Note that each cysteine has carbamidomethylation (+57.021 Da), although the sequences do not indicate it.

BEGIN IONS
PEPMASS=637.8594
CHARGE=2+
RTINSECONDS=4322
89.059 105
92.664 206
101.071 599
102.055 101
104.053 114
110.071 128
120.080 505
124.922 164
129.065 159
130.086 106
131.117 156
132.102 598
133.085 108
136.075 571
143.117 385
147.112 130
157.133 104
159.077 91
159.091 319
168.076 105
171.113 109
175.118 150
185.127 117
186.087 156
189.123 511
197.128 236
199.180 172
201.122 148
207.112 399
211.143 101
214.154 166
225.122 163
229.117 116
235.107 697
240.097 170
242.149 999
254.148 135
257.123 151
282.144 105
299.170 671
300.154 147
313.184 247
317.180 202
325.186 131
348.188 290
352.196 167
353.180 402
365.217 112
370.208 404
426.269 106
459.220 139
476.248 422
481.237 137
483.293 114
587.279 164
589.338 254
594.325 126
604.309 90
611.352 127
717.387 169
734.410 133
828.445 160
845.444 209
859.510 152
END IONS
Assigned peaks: [(132.102, "y1+ +L"), (189.123, "y2+ +G"), (317.180, "y3+ +Q"), (235.107, "b2+ +YA"), (348.188, "b3+ +L"), (476.248, "b4+ +Q"), (589.338, "b5+ +L"), (717.387, "b6+ +Q"), (845.444, "b7+ +Q"), (171.113, "y2-H2O+"), (299.170, "y3-H2O+"), (300.154, "y3-NH3+"), (459.220, "b4-NH3+"), (207.112, "a2+"), (313.184, "internal ALQ"), (370.208, "internal QLQ"), (426.269, "internal ALQL"), (483.293, "internal LQLQ"), (101.071, "Imm-Q"), (136.075, "Imm-Y")]
Interpretation: YALQLQQIQGL (99%)
Formula: C58H95N15O17; Precursor mass error: +0.9 ppm; Intensity explained: 46%; Bond coverage: 9 of 10; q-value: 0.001; From protein: Keratin, type I cytoskeletal 13 (KRT13, P13646); Specificity: one end was not made by the enzyme; Residues the ladder does not order: Y1-A2

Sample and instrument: Sample species: Homo sapiens. Saliva from people presenting with symptoms suggestive of tuberculosis was profiled by label-free shotgun proteomics to find candidate diagnostic protein biomarkers. Eleven confirmed TB cases were age-matched with eleven patients with other respiratory diseases, and pooled TB and non-TB samples were also run. The protein sample was treated with trypsin for digestion. The mass spectrometer used was Q Exactive, with HCD as the fragmentation method.